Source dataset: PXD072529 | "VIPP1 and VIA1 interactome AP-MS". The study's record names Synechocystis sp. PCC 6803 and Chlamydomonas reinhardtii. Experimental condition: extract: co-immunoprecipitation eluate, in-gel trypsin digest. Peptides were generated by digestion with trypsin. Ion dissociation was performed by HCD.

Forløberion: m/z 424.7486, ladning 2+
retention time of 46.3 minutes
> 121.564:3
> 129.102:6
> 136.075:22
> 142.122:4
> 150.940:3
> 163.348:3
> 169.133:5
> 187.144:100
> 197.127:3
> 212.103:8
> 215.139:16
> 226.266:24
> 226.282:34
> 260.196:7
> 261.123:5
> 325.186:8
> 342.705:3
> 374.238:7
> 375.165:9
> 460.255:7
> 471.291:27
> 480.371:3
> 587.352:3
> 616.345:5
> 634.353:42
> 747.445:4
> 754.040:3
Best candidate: TIYPNLK, probability 99%
Mods: none
Theoretical neutral mass: 847.4804 Da
Mass error: +2.7 ppm
Explained intensity: 73%
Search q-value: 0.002
From protein: DNA-directed RNA polymerase subunit alpha (rpoA, Q8HUH2)
Position in protein: 2-8
Measured neutral mass: 847.483 Da
Interpreted peaks: {"y1-H2O": 129.10, "Imm-Y": 136.08, "a2": 187.14, "b2-H2O": 197.13, "int PN": 212.10, "b2": 215.14, "y2": 260.20, "int YP": 261.12, "int PNL": 325.19, "y3": 374.24, "int YPN": 375.17, "y4": 471.29, "y5": 634.35, "y6": 747.45}